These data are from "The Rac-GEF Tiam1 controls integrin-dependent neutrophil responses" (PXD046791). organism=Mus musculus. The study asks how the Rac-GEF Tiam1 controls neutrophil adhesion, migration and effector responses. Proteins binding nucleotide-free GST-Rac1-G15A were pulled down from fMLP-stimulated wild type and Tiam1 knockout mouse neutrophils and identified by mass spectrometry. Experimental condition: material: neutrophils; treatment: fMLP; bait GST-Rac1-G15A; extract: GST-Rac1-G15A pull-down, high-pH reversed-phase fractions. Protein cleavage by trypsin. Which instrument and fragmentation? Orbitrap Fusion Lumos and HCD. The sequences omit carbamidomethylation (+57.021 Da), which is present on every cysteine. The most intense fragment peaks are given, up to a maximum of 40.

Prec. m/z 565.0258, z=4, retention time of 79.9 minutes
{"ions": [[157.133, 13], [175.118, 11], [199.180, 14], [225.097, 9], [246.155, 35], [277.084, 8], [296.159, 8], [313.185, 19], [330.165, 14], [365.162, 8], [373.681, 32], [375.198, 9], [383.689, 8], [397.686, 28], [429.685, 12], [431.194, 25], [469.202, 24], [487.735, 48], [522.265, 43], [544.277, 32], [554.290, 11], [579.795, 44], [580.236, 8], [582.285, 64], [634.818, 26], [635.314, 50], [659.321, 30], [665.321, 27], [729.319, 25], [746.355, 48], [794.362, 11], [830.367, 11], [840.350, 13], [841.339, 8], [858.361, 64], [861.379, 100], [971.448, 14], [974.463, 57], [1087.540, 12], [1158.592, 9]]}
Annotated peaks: y1 +R at 175.118; y2 +A at 246.155; y3 +E at 375.198; y4 +F at 522.265; y5 +H at 659.321; y5++ at 330.165; y6 +S at 746.355; y6++ at 373.681; y7 +D at 861.379; y7++ at 431.194; y8 +I at 974.463; y8++ at 487.735; y9 +L at 1087.540; y9++ at 544.277; y10 +A at 1158.592; y10++ at 579.795; y16+++ at 635.314; b4 at 469.202; b5 +L at 582.285; b6 +M(+15.99) at 729.319; b6++ at 365.162; b7 +E at 858.361; b7++ at 429.685; b8 +L at 971.448; y11-H2O++ at 634.818; b6-CH4SO at 665.321; b7-CH4SO at 794.362; b7-H2O at 840.350; b7-NH3 at 841.339; a5 at 554.290; a7 at 830.367; int. SH at 225.097; int. M(+15.99)E at 277.084; int. LQA at 313.185
First choice: (-17.03)-QNKDLM(+15.99)ELQALIDSHFEAR
Chance of being right: 0.99
Alternative assignments: none close
Modified residues: cyclisation to pyroglutamate on the N-terminus and oxidation on M6
Chemical formula: C97H153N27O33S
Calculated mass: 2256.0845 Da
Precursor mass error: -4.6 ppm
Share of listed intensity explained: 92%
Bonds covered: 16 of 18
From protein: Troponin T, fast skeletal muscle (Tnnt3, Q9QZ47)
Species: Mus musculus
Observed mass: 2256.074 Da